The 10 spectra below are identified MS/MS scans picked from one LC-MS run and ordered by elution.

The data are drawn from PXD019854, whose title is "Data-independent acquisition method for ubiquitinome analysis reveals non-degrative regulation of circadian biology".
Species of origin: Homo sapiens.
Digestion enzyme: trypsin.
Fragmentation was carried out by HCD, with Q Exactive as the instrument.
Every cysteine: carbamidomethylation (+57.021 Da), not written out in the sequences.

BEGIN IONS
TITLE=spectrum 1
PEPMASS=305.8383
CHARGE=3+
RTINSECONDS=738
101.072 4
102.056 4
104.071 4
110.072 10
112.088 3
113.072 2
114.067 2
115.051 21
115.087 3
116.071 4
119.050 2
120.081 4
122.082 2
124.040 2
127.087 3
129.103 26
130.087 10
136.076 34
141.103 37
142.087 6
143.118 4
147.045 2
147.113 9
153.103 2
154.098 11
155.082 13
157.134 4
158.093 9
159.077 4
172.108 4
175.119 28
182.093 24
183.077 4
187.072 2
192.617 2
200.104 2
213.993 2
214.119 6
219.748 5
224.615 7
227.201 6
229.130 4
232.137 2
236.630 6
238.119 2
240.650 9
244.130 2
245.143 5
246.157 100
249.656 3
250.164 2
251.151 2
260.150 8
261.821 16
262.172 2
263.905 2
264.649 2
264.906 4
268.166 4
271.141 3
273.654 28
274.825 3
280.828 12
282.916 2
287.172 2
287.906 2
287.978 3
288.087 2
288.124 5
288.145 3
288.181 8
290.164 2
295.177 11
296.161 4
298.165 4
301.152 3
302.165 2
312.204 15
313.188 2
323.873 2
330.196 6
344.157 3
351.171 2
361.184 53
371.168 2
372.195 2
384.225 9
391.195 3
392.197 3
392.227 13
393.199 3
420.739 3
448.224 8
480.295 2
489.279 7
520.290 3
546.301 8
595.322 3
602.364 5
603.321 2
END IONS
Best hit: QALK(+114.04)DAR
Confidence: 99%
Annotation: [(101.07, "a1"), (112.09, "Imm-R-NH3"), (158.09, "y1-NH3"), (172.11, "a2"), (175.12, "y1"), (182.09, "b2-H2O"), (183.08, "b2-NH3"), (200.10, "b2"), (229.13, "y2-NH3"), (246.16, "y2"), (295.18, "b3-H2O"), (296.16, "b3-NH3"), (302.17, "y4^2"), (313.19, "b3"), (344.16, "y3-NH3"), (361.18, "y3"), (603.32, "y4")]

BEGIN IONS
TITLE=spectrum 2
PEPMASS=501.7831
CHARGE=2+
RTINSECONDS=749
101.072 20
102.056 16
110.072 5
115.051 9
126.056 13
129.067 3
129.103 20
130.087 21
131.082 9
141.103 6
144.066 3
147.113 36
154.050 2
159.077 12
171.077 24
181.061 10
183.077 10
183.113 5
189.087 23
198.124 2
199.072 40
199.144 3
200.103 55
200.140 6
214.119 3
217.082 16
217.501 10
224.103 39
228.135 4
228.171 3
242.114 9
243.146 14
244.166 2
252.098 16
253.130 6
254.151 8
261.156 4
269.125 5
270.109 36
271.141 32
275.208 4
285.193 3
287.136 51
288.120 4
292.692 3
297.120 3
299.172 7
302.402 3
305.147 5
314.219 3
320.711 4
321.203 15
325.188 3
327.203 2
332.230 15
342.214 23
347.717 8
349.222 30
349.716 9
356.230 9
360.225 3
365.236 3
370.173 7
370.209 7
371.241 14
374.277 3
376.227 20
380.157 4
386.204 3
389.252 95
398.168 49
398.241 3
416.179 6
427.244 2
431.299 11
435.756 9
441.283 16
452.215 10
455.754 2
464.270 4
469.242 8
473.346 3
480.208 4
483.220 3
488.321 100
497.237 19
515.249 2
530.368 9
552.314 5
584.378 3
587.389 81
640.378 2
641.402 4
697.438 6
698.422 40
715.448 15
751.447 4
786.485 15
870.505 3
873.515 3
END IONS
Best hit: ESAQVVK(+114.04)K
Confidence: 99%
Annotation: [(101.07, "Imm-Q"), (102.06, "a1"), (129.10, "y1-H2O"), (130.09, "y1-NH3"), (131.08, "internal SA-CO"), (147.11, "y1"), (159.08, "internal SA"), (189.09, "a2"), (199.07, "b2-H2O"), (199.14, "internal VV"), (200.10, "internal AQ"), (200.14, "internal QV-CO"), (217.08, "b2"), (228.14, "internal QV"), (269.13, "internal SAQ-H2O"), (270.11, "b3-H2O"), (287.14, "internal SAQ"), (288.12, "b3"), (299.17, "internal AQV"), (314.22, "internal VK(+114.04)-CO"), (327.20, "internal QVV"), (342.21, "internal VK(+114.04)"), (349.72, "y5-NH3^2"), (371.24, "y2-H2O"), (386.20, "internal SAQV"), (389.25, "y2"), (398.17, "b4-H2O"), (398.24, "internal AQVV"), (416.18, "b4"), (441.28, "internal VVK(+114.04)"), (488.32, "y3"), (497.24, "b5-H2O"), (515.25, "b5"), (587.39, "y4"), (698.42, "y5-NH3"), (715.45, "y5"), (786.49, "y6"), (873.52, "y7")]

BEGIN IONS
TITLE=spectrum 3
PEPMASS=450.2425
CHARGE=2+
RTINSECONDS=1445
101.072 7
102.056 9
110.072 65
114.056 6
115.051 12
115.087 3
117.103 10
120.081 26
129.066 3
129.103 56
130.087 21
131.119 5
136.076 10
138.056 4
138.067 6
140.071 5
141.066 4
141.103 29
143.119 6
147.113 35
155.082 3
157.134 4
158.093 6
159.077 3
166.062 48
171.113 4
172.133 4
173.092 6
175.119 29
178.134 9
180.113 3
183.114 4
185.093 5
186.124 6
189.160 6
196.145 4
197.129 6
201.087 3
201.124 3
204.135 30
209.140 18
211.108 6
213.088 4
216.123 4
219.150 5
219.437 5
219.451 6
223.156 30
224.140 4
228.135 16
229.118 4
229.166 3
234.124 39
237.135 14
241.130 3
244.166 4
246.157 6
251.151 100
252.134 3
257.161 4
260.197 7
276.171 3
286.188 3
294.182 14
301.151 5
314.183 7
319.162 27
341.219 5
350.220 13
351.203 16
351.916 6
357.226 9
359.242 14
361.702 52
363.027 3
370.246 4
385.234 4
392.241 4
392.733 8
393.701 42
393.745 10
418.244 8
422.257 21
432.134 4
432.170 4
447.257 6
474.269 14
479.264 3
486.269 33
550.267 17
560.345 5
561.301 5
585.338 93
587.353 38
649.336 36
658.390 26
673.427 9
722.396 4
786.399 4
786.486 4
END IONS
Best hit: LHVEVM(+15.99)R
Confidence: 98%
Annotation: [(102.06, "Imm-E"), (110.07, "Imm-H"), (158.09, "y1-NH3"), (175.12, "y1"), (223.16, "a2"), (251.15, "b2"), (350.22, "b3"), (357.23, "y3-CH4SO"), (361.70, "y6-CH4SO^2"), (393.70, "y6^2"), (418.24, "precursor-CH4SO^2"), (479.26, "b4"), (486.27, "y4-CH4SO"), (550.27, "y4"), (585.34, "y5-CH4SO"), (649.34, "y5"), (722.40, "y6-CH4SO"), (786.40, "y6")]

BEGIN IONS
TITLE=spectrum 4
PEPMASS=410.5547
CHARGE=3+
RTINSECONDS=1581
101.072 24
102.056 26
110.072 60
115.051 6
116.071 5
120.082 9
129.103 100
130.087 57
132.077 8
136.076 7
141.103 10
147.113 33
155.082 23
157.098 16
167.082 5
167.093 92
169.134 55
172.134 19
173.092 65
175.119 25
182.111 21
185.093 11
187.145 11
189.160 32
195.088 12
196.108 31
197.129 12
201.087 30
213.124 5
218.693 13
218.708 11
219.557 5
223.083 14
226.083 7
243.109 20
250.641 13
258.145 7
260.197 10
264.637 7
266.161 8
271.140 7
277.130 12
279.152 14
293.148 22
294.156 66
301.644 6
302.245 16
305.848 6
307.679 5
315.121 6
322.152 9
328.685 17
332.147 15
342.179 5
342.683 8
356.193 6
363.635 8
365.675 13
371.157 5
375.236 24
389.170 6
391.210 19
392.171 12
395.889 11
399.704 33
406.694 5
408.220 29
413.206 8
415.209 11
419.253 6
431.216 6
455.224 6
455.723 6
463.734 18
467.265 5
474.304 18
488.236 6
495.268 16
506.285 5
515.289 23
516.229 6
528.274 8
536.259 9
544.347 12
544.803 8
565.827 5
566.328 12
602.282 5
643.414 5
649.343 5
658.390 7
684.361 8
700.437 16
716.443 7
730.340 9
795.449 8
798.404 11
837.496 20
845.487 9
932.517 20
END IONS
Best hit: AEPSEK(+114.04)VSLR
Confidence: 90%
Annotation: [(102.06, "Imm-E"), (173.09, "a2"), (175.12, "y1"), (201.09, "b2"), (375.24, "y3"), (474.30, "y4"), (506.29, "y8-H2O^2"), (515.29, "y8^2"), (528.27, "b9^2"), (716.44, "y5"), (845.49, "y6"), (932.52, "y7")]

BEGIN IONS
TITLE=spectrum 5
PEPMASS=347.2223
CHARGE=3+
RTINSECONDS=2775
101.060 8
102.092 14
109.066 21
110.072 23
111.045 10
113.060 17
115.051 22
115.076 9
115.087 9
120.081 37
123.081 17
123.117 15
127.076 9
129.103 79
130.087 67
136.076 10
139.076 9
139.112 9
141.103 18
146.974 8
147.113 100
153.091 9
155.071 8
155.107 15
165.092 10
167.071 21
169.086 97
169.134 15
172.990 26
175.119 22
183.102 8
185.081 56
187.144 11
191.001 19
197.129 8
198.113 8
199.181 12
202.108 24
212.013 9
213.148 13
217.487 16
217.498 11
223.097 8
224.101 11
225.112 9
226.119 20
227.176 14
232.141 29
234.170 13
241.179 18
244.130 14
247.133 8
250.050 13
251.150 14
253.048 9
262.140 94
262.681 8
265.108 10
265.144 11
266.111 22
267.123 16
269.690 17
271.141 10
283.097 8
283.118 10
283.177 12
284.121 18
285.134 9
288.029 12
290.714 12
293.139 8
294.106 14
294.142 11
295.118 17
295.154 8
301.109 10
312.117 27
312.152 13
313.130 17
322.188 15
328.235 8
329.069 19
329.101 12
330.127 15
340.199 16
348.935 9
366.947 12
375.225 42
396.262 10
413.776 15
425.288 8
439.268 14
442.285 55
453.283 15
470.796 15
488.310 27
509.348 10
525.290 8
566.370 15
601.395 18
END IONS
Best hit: VPK(+114.04)ILIDK
Confidence: 99%
Annotation: [(129.10, "y1-H2O"), (130.09, "y1-NH3"), (147.11, "y1"), (169.13, "a2"), (197.13, "b2"), (244.13, "y2-H2O"), (262.14, "y2"), (375.23, "y3"), (439.27, "b3"), (453.28, "internal PK(+114.04)I"), (470.80, "y7^2"), (488.31, "y4"), (566.37, "internal PK(+114.04)IL"), (601.40, "y5")]

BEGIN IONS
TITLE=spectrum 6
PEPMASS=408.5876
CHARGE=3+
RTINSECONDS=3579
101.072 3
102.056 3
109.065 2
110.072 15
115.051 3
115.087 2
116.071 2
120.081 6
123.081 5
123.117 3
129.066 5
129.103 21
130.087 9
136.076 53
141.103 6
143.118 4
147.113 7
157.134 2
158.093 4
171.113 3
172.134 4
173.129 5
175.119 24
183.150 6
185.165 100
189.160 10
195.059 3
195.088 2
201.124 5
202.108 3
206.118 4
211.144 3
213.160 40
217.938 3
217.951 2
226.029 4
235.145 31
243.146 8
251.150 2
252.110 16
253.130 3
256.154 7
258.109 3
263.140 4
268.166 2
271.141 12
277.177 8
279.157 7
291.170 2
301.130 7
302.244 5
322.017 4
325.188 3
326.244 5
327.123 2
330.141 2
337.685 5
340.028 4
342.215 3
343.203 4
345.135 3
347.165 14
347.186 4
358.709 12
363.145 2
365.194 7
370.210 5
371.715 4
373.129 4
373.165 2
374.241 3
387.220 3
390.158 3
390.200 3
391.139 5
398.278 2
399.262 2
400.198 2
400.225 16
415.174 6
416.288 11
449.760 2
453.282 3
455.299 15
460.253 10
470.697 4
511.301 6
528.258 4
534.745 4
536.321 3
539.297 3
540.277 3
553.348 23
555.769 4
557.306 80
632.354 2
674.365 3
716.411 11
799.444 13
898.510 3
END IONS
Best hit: LVLVK(+114.04)PLGDR
Confidence: 99%
Annotation: [(158.09, "y1-NH3"), (175.12, "y1"), (185.17, "a2"), (213.16, "b2"), (268.17, "internal PLG"), (279.16, "y5^2"), (326.24, "b3"), (330.14, "y3-NH3"), (347.17, "y3"), (374.24, "b6-NH3^2"), (400.23, "y6^2"), (449.76, "y7^2"), (453.28, "internal K(+114.04)PL"), (455.30, "internal LVK(+114.04)"), (460.25, "y4"), (539.30, "y5-H2O"), (540.28, "y5-NH3"), (557.31, "y5"), (799.44, "y6"), (898.51, "y7")]

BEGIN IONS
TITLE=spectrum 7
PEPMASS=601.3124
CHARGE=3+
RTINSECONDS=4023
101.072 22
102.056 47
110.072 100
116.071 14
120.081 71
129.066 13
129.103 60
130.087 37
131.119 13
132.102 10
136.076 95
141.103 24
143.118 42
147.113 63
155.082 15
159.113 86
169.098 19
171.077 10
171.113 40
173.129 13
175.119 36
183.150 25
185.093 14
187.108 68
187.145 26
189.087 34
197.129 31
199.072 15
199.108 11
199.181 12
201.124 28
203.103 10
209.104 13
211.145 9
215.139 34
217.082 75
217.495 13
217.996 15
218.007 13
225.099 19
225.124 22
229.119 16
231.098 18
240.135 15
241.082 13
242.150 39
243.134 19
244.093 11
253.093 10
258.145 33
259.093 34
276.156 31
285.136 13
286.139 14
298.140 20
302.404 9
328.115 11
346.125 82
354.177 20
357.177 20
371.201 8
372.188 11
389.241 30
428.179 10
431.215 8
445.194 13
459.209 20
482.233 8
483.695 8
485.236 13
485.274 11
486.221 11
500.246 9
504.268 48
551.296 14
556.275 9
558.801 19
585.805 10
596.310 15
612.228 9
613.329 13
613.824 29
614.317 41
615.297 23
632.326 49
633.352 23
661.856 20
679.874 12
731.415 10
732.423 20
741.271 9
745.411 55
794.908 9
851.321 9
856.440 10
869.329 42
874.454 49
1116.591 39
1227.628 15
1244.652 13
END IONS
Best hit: VSEEIQK(+114.04)EIQDLEK
Confidence: 99%
Annotation: [(101.07, "Imm-Q"), (102.06, "Imm-E"), (129.10, "y1-H2O"), (130.09, "y1-NH3"), (147.11, "y1"), (159.11, "a2"), (169.10, "b2-H2O"), (187.11, "b2"), (258.15, "y2-H2O"), (276.16, "y2"), (298.14, "b3-H2O"), (328.12, "internal SEE-H2O"), (346.13, "internal SEE"), (357.18, "internal IQD"), (389.24, "y3"), (445.19, "b4"), (459.21, "internal SEEI"), (485.27, "internal K(+114.04)EI"), (486.22, "internal EIQD"), (500.25, "internal QK(+114.04)E"), (504.27, "y4"), (558.80, "y8^2"), (585.81, "b9^2"), (613.33, "internal EIQK(+114.04)"), (613.82, "y9-H2O^2"), (614.32, "y5-H2O"), (615.30, "y5-NH3"), (632.33, "y5"), (745.41, "y6"), (856.44, "y7-H2O"), (874.45, "y7"), (1116.59, "y8"), (1227.63, "y9-NH3"), (1244.65, "y9")]

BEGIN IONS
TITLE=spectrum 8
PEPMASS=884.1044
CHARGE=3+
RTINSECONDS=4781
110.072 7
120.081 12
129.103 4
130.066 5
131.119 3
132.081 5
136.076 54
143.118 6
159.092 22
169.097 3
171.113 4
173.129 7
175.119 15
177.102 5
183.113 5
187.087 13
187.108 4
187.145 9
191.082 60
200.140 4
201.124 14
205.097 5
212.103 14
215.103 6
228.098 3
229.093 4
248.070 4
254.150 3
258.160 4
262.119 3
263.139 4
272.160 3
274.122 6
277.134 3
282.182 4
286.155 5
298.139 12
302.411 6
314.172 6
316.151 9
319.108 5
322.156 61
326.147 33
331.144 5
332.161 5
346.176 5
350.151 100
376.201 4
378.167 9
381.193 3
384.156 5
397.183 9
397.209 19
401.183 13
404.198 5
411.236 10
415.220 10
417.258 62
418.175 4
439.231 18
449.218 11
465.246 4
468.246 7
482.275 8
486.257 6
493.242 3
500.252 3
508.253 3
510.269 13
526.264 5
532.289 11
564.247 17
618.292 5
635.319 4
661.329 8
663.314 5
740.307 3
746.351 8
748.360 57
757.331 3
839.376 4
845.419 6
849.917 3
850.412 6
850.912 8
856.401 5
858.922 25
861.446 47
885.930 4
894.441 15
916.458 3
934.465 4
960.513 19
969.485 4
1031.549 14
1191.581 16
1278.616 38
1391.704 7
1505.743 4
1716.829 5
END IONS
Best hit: YWVDVTVAPNNISCAVISEDK(+114.04)R
Confidence: 99%
Annotation: [(136.08, "Imm-Y"), (143.12, "internal VA-CO"), (159.09, "Imm-W"), (169.10, "internal AP"), (171.11, "internal VA"), (173.13, "internal VT-CO"), (175.12, "y1"), (183.11, "internal VT-H2O"), (187.11, "internal VD-CO"), (201.12, "internal VT"), (212.10, "internal PN"), (215.10, "internal VD"), (229.09, "internal NN"), (248.07, "internal SC"), (254.15, "internal TVA-H2O"), (258.16, "internal WV-CO"), (272.16, "internal TVA"), (286.16, "internal WV"), (298.14, "internal DVT-H2O"), (314.17, "internal VDV"), (316.15, "internal DVT"), (319.11, "internal SCA"), (322.16, "a2"), (326.15, "internal PNN"), (331.14, "internal CAV"), (350.15, "b2"), (397.18, "internal APNN"), (401.18, "internal WVD"), (415.22, "internal VDVT"), (417.26, "y2"), (418.18, "internal SCAV"), (439.23, "internal PNNI"), (449.22, "b3"), (500.25, "internal WVDV"), (526.26, "internal PNNIS"), (532.29, "y3"), (564.25, "b4"), (635.32, "a5"), (661.33, "y4"), (663.31, "b5"), (746.35, "b6-H2O"), (748.36, "y5"), (845.42, "b7-H2O"), (849.92, "y14-H2O^2"), (850.41, "y14-NH3^2"), (850.91, "y14-NH3^2 isotope"), (858.92, "y14^2"), (861.45, "y6"), (885.93, "y15-NH3^2"), (894.44, "y15^2"), (916.46, "b8-H2O"), (934.47, "b8"), (960.51, "y7"), (1031.55, "y8"), (1191.58, "y9"), (1278.62, "y10"), (1391.70, "y11"), (1505.74, "y12"), (1716.83, "y14")]

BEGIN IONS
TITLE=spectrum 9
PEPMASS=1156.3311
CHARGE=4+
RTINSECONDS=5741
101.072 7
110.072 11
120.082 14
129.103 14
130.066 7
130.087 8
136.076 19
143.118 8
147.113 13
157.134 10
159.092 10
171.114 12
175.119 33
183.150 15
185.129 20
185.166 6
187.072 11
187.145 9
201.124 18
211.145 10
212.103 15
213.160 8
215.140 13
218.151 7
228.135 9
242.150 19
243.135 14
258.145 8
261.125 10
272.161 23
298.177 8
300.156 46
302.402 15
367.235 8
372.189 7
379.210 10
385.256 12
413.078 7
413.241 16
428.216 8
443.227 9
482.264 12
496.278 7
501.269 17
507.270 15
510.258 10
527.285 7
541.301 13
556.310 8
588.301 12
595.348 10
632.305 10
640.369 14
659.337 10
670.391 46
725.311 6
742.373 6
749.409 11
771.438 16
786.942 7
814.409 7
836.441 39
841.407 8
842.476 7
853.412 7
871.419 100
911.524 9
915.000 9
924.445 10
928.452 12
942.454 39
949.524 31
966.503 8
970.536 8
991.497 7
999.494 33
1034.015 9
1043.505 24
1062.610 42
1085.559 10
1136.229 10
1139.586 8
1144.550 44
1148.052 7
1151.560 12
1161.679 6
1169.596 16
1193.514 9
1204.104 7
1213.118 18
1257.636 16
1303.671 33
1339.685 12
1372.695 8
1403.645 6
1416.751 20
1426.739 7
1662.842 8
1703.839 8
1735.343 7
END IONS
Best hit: LGELQVSLALEPLSETYDSYHPLPTTDM(+15.99)TENVLLSK(+114.04)QGFR
Confidence: 90%
Annotation: [(101.07, "Imm-Q"), (110.07, "Imm-H"), (120.08, "Imm-F"), (136.08, "Imm-Y"), (143.12, "a2"), (171.11, "b2"), (175.12, "y1"), (272.16, "a3"), (298.18, "internal PLS"), (300.16, "b3"), (379.21, "y3"), (413.24, "b4"), (428.22, "internal GELQ"), (507.27, "y4"), (541.30, "b5"), (640.37, "b6"), (749.41, "y5"), (836.44, "y6"), (911.52, "b9"), (949.52, "y7"), (1034.02, "y17^2"), (1062.61, "y8"), (1161.68, "y9"), (1372.70, "b36^3"), (1735.34, "y29^2")]

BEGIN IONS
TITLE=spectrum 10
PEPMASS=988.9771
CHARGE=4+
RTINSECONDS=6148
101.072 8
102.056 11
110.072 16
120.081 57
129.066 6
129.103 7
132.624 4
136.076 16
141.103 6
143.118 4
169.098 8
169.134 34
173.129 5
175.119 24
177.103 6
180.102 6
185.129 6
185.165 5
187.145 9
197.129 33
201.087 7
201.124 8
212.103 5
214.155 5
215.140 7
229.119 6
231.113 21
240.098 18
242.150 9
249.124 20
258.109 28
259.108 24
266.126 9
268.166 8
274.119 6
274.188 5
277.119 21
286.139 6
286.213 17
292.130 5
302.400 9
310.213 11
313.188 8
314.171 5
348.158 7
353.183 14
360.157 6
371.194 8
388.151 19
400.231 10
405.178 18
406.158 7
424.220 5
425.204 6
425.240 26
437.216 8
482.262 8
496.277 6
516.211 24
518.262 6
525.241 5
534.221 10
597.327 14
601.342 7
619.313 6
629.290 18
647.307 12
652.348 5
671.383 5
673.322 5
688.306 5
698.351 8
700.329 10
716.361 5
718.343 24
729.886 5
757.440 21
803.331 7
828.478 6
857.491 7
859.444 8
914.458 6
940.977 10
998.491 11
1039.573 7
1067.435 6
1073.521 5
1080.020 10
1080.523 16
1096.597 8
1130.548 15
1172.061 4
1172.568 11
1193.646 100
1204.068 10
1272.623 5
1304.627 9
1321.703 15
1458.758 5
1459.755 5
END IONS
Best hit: EFEQLAPVLDGFSLM(+15.99)TYDYSTAHQPGPNAPLSWVR
Confidence: 99%
Annotation: [(101.07, "Imm-Q"), (102.06, "a1"), (110.07, "Imm-H"), (120.08, "Imm-F"), (136.08, "Imm-Y"), (141.10, "internal AP-CO"), (169.10, "internal AP"), (169.13, "internal PV-CO"), (173.13, "internal SL-CO"), (175.12, "y1"), (185.13, "internal LA"), (197.13, "internal PV"), (201.12, "internal SL"), (212.10, "internal PN"), (214.16, "internal QL-CO"), (229.12, "internal LD"), (240.10, "internal EQ-H2O"), (242.15, "internal QL"), (249.12, "a2"), (258.11, "internal EQ"), (259.11, "b2-H2O"), (266.13, "internal HQ"), (268.17, "internal APV"), (274.12, "internal SW"), (274.19, "y2"), (277.12, "b2"), (286.14, "internal LDG"), (292.13, "internal GFS"), (310.21, "internal PVL"), (313.19, "internal QLA"), (348.16, "internal SLM(+15.99)"), (353.18, "internal EQL-H2O"), (371.19, "internal EQL"), (388.15, "b3-H2O"), (405.18, "internal FEQ"), (406.16, "b3"), (425.24, "internal PVLD"), (437.22, "internal PGPNA"), (482.26, "internal PVLDG"), (516.21, "b4-H2O"), (518.26, "internal FEQL"), (525.24, "internal LM(+15.99)TY"), (534.22, "b4"), (597.33, "y11^2"), (619.31, "a5"), (629.29, "b5-H2O"), (647.31, "b5"), (652.35, "y12-H2O^2"), (700.33, "b6-H2O"), (718.34, "b6"), (729.89, "y13^2"), (757.44, "y6"), (828.48, "y7"), (859.44, "y16^2"), (914.46, "b8"), (940.98, "y17^2"), (998.49, "y18^2"), (1039.57, "y9"), (1080.02, "y19^2"), (1080.52, "y19^2 isotope"), (1096.60, "y10"), (1130.55, "y20^2"), (1172.06, "y21-CH4SO^2"), (1172.57, "y21-CH4SO^2 isotope"), (1193.65, "y11"), (1204.07, "y21^2"), (1321.70, "y12"), (1458.76, "y13"), (1459.76, "y13 isotope")]